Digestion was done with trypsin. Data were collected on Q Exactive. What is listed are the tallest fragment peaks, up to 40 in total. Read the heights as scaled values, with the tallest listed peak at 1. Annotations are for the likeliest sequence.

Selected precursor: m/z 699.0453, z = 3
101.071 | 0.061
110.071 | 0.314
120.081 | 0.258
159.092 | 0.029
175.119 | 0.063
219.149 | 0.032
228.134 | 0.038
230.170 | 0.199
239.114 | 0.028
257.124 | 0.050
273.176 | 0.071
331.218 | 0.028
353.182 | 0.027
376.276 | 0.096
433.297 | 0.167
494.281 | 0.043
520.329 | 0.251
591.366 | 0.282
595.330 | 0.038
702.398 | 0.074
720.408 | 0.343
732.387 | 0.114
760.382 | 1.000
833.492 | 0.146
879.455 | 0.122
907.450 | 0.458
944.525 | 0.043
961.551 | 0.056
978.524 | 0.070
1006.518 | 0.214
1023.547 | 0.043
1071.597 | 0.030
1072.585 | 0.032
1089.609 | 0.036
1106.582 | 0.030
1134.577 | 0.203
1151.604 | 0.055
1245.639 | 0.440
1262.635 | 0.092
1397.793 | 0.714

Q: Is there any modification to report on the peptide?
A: Yes, this peptide has a TMT 6/10/11-plex tag on the N-terminus and a TMT 6/10/11-plex tag on K14.

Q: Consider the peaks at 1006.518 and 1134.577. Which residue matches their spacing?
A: With a residue mass of 128.059, glutamine (Q) matches the gap of 128.059.

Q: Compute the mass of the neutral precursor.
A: That works out to 2094.114 Da: (m/z − 1.00728) × 3.

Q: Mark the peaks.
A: 376.276 is y1, 433.297 is y2, 520.329 is y3, 591.366 is y4, 720.408 is y5, 833.492 is y6, 961.551 is y7, 1089.609 is y8, 331.218 is b1, 494.281 is b2, 760.382 is b4, 907.450 is b5, 1006.518 is b6, 1134.577 is b7, 1262.635 is b8, 702.398 is y5-H2O, 944.525 is y7-NH3, 1071.597 is y8-H2O, 1072.585 is y8-NH3, 595.330 is a3, 732.387 is a4, 879.455 is a5, 978.524 is a6, 1106.582 is a7, 228.134 is internal-VQ, 257.124 is internal-QQ, 101.071 is Q immonium, 110.071 is H immonium, 120.081 is F immonium, 230.170 is intact tag

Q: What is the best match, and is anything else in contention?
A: (tmt)-TYEHFVQQIEASGK(tmt)
Assignment confidence: confident

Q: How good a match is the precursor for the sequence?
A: From the calculated m/z, 699.0457, an error of -0.5 ppm follows.

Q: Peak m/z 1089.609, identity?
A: What appears at m/z 1089.609 is y8, namely the last 8 residues (QQIEASGK), charge 1+.